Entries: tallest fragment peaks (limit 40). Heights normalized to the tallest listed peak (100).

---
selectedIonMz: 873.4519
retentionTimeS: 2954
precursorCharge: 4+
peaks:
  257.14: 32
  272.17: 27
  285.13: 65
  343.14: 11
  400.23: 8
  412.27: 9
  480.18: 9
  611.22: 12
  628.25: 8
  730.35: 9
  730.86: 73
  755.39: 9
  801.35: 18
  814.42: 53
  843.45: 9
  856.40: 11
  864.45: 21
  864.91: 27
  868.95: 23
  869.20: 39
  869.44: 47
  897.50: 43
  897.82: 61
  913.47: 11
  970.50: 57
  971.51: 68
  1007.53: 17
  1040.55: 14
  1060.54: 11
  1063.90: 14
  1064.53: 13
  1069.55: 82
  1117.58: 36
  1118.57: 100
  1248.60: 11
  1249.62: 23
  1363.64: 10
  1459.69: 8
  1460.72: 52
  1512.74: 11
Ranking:
1. HFSVNTDYPRPVQSNSLGVPNGETAPPLKGRR | 0.60
2. another sequence or form | 0.40
Peak assignments: 412.27: y7++, 897.50: y25+++, 1007.53: y28+++, 1040.55: y29+++, 1069.55: y30+++, 1118.57: y31+++, 285.13: b2, 801.35: b7, 1248.60: b23++, 257.14: a2, 868.95: prec-H2O++++, 869.20: prec-NH3++++, 869.44: prec-NH3++++ 13C
Looks chimeric with: NGNPNMFGVGNTAAQPR/2 at m/z 872.91, with 272.17: y2, 400.23: y3, 628.25: b6, 814.42: y8, 970.50: y10, 1117.58: y11

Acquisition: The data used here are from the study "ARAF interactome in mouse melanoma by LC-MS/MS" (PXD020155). The sample was obtained from Mus musculus. The sample: strain: NRAS-mutated mouse melanoma cells; material: cultured melanoma cells; medium: HAM F-12 with 10% fetal bovine serum; extract: anti-ARAF immunoprecipitation, on-bead tryptic digest. Digestion of the proteins employed trypsin. Note that the data were acquired on Q Exactive HF-X with HCD fragmentation.